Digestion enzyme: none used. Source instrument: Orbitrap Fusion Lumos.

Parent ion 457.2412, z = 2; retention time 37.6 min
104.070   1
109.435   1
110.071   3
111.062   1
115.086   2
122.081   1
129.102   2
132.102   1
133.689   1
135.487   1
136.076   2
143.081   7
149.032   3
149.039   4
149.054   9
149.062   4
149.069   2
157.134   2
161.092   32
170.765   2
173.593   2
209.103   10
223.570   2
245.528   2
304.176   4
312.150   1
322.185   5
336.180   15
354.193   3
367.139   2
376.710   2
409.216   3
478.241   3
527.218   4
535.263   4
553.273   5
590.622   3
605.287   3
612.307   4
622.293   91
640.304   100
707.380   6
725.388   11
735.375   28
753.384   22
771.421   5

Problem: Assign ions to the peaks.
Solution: 110.071 -> immonium H, 143.081 -> y2-H2O, 161.092 -> y2, 209.103 -> b2, 304.176 -> b3-H2O, 322.185 -> b3, 409.216 -> b4, 478.241 -> b5-H2O, 535.263 -> b6-H2O, 553.273 -> b6, 612.307 -> a7, 622.293 -> b7-H2O, 640.304 -> b7, 725.388 -> a8, 735.375 -> b8-H2O, 753.384 -> b8

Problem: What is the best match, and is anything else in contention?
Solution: HALSSGSIAA
Estimated confidence: very strong